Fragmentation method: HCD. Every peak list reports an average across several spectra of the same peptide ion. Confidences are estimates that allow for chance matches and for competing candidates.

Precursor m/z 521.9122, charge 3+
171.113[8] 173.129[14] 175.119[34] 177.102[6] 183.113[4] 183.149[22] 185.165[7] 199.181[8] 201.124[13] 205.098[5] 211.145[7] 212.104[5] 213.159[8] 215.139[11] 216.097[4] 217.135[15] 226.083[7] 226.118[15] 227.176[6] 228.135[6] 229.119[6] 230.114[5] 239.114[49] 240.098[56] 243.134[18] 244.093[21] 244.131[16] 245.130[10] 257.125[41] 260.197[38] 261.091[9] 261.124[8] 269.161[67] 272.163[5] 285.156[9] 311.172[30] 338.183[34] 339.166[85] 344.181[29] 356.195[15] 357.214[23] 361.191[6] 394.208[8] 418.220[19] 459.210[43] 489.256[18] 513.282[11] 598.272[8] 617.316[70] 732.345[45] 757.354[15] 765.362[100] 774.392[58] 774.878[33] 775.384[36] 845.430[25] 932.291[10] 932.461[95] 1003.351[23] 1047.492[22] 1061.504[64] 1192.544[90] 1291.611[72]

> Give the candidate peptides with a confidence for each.
QQVM(+15.99)ESLDQAGWR
Probability: 99%

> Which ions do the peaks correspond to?
173.13 is int SL-CO, 175.12 is y1+, 183.11 is int SL-H2O, 201.12 is int SL, 216.10 is int DQ-CO, 228.14 is int QV, 229.12 is int LD, 239.11 is b2-H2O+, 240.10 is b2-NH3+, 244.09 is int DQ, 245.13 is y4++, 257.13 is b2+, 338.18 is b3-H2O+, 339.17 is b3-NH3+, 356.20 is b3+, 418.22 is y3+, 489.26 is y4+, 617.32 is y5+, 732.35 is y6+, 845.43 is y7+, 932.46 is y8+, 1061.50 is y9+